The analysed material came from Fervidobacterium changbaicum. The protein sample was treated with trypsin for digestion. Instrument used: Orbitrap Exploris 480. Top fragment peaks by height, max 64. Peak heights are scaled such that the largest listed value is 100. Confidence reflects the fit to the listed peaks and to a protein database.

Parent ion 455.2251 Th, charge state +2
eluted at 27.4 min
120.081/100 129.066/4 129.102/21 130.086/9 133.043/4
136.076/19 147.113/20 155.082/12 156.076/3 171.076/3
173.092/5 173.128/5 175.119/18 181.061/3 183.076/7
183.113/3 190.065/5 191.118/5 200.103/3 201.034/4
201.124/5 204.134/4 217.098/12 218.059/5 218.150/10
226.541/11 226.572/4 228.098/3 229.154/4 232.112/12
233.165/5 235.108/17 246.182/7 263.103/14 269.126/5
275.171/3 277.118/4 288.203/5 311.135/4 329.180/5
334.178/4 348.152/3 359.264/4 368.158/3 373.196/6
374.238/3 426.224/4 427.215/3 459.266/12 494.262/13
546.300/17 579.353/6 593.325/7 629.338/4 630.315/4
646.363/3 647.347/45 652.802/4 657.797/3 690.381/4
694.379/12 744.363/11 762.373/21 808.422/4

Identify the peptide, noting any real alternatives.
FDTSGNLR, 99%

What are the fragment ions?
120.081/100 [imm. F] 129.066/4 [?] 129.102/21 [?] 130.086/9 [?] 133.043/4 [?]
136.076/19 [?] 147.113/20 [?] 155.082/12 [?] 156.076/3 [?] 171.076/3 [?]
173.092/5 [?] 173.128/5 [?] 175.119/18 [y1] 181.061/3 [?] 183.076/7 [?]
183.113/3 [?] 190.065/5 [?] 191.118/5 [?] 200.103/3 [?] 201.034/4 [?]
201.124/5 [?] 204.134/4 [?] 217.098/12 [?] 218.059/5 [?] 218.150/10 [?]
226.541/11 [?] 226.572/4 [?] 228.098/3 [?] 229.154/4 [?] 232.112/12 [?]
233.165/5 [?] 235.108/17 [a2] 246.182/7 [?] 263.103/14 [b2] 269.126/5 [?]
275.171/3 [?] 277.118/4 [?] 288.203/5 [y2] 311.135/4 [?] 329.180/5 [?]
334.178/4 [?] 348.152/3 [?] 359.264/4 [?] 368.158/3 [?] 373.196/6 [?]
374.238/3 [?] 426.224/4 [?] 427.215/3 [?] 459.266/12 [y4] 494.262/13 [?]
546.300/17 [y5] 579.353/6 [?] 593.325/7 [?] 629.338/4 [y6-H2O] 630.315/4 [y6-NH3]
646.363/3 [?] 647.347/45 [y6] 652.802/4 [?] 657.797/3 [?] 690.381/4 [?]
694.379/12 [?] 744.363/11 [y7-H2O] 762.373/21 [y7] 808.422/4 [?]